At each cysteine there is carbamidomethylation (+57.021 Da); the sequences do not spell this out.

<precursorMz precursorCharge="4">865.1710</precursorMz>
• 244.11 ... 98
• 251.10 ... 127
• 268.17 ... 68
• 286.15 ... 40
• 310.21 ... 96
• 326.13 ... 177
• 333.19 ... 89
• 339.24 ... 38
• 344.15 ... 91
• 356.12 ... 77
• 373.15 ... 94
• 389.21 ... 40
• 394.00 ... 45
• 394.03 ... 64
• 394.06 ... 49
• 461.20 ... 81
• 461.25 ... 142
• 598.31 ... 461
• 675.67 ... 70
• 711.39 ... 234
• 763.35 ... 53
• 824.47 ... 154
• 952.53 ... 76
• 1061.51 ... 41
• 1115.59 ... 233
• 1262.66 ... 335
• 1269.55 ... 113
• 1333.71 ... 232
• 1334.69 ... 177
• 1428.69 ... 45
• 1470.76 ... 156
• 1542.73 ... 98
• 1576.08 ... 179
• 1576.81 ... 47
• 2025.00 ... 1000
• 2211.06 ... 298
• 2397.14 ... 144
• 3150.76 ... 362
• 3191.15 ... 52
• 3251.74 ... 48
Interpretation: EVDYSTGPIVWGEPGTNGQHAFYQLIHQGTR
Confidence: 90%
PTMs: none; Elemental formula: C155H225N43O48; Error: +1.8 ppm; Cleavages seen: 14 of 30; Source protein: Glucose-6-phosphate isomerase (G4VPH5); Position in protein: 361-391; Species: Schistosoma mansoni; Measured neutral mass: 3456.655 Da; Stretches of unproven order: E1-D3, Y4-V10, G12-E13, P14-Q19, G29-R31
Ion assignments: 2025.00 (y18), 598.31 (y5), 1262.66 (y10), 2211.06 (y20), 711.39 (y6), 1115.59 (y9), 1333.71 (y11), 326.13 (b3-H2O), 1470.76 (y12), 824.47 (y7), 2397.14 (y21), 461.25 (y4), 251.10 (internal YS), 244.11 (internal WG), 310.21 (internal PIV), 373.15 (internal WGE), 344.15 (b3), 333.19 (y3), 952.53 (y8), 675.67 (y18+++), 268.17 (internal GPI), 1061.51 (b10), 286.15 (internal VW)

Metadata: In terms of species, the sample is from Schistosoma mansoni. Recorded for this sample: material: esophageal fragment; time: adult, 45 days after mouse infection. Protease: trypsin.